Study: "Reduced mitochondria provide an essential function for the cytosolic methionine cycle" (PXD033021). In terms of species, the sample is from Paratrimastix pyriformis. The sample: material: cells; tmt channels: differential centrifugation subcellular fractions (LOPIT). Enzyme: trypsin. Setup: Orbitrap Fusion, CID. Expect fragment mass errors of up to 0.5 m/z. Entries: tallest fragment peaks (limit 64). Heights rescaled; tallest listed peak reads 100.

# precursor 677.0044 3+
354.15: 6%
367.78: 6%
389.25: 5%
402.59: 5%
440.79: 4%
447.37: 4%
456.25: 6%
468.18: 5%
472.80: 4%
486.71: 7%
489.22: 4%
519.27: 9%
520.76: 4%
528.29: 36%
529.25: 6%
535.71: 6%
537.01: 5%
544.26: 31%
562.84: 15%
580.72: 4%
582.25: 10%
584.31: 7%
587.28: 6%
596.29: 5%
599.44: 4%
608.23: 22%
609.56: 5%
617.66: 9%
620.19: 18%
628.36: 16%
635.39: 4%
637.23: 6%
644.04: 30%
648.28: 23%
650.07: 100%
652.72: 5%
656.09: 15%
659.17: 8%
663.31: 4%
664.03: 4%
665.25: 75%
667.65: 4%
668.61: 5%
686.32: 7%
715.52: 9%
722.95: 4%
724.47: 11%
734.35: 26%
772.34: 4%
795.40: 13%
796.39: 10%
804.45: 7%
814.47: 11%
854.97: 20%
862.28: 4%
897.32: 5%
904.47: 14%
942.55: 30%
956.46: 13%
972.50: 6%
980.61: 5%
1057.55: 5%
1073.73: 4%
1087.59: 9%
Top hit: (tmt)-LFASM(ox)FPQQPEFEGR
Reliability: good
Other candidates: none close
PTMs: a TMT 6/10/11-plex tag on the N-terminus and oxidation on M5; Error: -3.2 ppm; Matched intensity: 23%; Backbone bonds with an ion: 5 of 14; Protein match: Ribosome production factor 1 (PAPYR_6219, A0ABQ8UI52); Residues: 202-216; Protein's organism: Paratrimastix pyriformis; Precursor neutral mass: 2027.991 Da; Order not fixed by the main ion series: L1-M5, P7-Q8, E11-R15
Ions assigned: 544.26 = y9 2+, 584.31 = b8 2+, 617.66 = y10 2+, 620.19 = y5-NH3, 637.23 = y5, 648.28 = b4 or b9 2+, 734.35 = y6, 795.40 = b5, 862.28 = y7, 942.55 = b6, 1087.59 = y9